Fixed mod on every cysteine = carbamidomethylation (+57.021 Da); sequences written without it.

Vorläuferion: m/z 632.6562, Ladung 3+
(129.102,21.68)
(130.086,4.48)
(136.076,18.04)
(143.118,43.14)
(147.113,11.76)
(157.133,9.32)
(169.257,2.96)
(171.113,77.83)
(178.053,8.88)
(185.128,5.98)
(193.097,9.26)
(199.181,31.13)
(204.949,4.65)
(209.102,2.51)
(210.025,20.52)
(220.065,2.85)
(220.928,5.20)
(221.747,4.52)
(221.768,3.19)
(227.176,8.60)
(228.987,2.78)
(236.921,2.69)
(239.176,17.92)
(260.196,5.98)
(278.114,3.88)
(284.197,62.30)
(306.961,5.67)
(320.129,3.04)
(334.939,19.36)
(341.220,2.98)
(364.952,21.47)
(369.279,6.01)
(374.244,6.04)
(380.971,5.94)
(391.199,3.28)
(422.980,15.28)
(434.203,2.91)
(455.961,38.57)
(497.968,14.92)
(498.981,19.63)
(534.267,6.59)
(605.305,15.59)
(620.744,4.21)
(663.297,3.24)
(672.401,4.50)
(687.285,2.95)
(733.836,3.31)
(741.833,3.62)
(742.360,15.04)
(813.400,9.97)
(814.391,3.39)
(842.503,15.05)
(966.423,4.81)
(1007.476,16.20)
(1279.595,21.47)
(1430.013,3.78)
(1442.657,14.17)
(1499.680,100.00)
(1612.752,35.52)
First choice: VAIIGYGSQGHAHACNLK (confident)
Modifications: only the fixed ones; Chemical formula: C82H130N26O24S; Theoretical neutral mass: 1894.9472 Da; Backbone bonds with an ion: 13 of 17; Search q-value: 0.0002; Precursor neutral mass: 1894.947 Da; Residues whose order the peaks leave open: V1-A2, G7-Q9, G10-H11
Annotation: {"129.102": "y1-H2O", "130.086": "y1-NH3", "136.076": "imm(Y)", "143.118": "a2", "147.113": "y1", "157.133": "AI-CO internal", "171.113": "b2", "185.128": "AI internal", "199.181": "II-CO internal", "209.102": "HA internal", "227.176": "II internal", "260.196": "y2", "278.114": "GYG internal", "284.197": "b3", "374.244": "y3", "391.199": "IGYG internal", "534.267": "y4", "605.305": "y5", "741.833": "y14-NH3++", "742.360": "y6", "813.400": "y7", "1007.476": "y9", "1279.595": "y12", "1442.657": "y13", "1499.680": "y14", "1612.752": "y15"}

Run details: The proteins underwent trypsin digestion. The experiment used Orbitrap Fusion as its mass spectrometer. Note that fragments of known charge are reported as if singly charged.